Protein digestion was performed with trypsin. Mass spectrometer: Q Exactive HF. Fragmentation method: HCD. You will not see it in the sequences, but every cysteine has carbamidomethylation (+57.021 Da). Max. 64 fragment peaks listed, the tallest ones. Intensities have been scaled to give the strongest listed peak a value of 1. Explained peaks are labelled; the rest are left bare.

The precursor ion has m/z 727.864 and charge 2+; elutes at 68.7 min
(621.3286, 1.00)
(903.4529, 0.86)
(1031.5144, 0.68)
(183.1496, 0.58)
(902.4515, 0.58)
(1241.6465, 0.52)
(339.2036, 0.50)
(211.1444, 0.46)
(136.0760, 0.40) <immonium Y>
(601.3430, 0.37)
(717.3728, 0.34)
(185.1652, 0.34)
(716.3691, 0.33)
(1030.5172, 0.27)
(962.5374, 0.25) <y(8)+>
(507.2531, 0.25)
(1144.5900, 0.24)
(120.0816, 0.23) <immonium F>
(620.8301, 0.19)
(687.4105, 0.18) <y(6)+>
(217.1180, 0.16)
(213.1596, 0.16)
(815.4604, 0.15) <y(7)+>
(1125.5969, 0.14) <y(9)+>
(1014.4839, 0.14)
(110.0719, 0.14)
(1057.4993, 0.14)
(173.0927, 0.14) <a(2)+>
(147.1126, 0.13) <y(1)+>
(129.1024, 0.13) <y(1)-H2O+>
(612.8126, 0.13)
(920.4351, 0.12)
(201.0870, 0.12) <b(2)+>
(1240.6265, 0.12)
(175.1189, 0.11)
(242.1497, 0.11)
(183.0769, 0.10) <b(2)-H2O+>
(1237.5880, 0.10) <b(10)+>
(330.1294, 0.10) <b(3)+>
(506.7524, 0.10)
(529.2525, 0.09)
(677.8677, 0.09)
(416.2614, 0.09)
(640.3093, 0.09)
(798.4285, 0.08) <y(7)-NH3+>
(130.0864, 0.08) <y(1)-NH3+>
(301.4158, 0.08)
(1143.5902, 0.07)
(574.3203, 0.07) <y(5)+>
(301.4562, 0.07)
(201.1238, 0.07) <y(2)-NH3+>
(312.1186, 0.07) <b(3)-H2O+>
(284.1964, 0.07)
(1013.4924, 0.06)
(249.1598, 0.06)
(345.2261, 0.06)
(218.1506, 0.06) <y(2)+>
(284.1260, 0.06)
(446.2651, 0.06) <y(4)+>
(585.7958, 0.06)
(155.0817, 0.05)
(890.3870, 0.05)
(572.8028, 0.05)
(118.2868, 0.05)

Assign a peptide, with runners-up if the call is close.
EAEYFQLQDLAK (very strong, 99%)